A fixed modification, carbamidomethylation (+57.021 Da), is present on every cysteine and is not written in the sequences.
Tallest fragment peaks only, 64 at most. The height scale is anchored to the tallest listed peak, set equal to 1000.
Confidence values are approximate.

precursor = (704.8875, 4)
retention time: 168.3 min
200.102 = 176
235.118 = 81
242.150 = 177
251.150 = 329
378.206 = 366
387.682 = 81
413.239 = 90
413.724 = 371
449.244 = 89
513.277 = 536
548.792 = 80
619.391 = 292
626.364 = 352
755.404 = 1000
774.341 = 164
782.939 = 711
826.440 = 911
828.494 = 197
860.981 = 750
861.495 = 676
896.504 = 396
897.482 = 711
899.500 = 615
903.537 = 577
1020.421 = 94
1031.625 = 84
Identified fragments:
  755.404 b6+
  826.440 b7+
  860.981 y16++
  782.939 y14++
  897.482 b8+
  903.537 y8+
  513.277 b4+
  896.504 y17++
  413.724 b7++
  378.206 b6++
  626.364 b5+
  242.150 int. QI
  200.102 int. AQ
  449.244 b8++
  1031.625 y9+
  548.792 b10++
Assignment: RDQIIEAAQAGVN[+0.9840]GYVVKPFTAQVLK (0.80)
Measured neutral mass: 2815.521 Da

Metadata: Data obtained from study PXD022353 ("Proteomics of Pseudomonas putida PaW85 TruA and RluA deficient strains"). The sample under study is from Pseudomonas putida KT2440. Digestion enzyme: trypsin. Acquired on LTQ Orbitrap XL.